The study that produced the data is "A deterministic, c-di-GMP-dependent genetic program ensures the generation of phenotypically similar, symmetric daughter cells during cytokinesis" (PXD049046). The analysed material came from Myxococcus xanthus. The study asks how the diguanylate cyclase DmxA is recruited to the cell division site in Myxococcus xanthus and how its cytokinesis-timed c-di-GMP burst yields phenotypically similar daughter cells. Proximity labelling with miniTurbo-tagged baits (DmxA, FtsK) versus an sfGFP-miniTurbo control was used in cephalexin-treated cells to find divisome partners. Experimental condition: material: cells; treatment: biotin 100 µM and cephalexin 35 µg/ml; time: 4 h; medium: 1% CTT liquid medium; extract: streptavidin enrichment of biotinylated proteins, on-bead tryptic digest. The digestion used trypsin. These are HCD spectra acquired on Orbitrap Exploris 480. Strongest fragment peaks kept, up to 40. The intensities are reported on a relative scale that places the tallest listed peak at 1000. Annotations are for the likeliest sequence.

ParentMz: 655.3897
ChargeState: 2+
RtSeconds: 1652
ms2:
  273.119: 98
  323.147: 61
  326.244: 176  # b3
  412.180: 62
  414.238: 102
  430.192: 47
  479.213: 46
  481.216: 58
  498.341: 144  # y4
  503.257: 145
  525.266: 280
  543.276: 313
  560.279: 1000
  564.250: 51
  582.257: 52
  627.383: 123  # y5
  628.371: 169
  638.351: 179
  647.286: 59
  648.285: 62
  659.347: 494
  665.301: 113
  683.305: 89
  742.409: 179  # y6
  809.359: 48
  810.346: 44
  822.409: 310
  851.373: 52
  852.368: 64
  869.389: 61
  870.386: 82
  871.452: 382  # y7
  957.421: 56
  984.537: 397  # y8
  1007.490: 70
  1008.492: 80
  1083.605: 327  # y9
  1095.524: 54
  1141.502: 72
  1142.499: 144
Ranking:
#1 ILVIEDEPIIR, probability 99%
Mods: none
Elemental formula: C60H104N14O18
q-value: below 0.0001
Further peaks fit a co-eluting peptide: NAHSATTWSGQYVGGAEAR/3 at m/z 654.97, with 323.147 is b3, 481.216 is b5, 503.257 is y5, 560.279 is y6, 659.347 is y7, 822.409 is y8, 869.389 is b8, 1007.490 is y10, 1141.502 is b11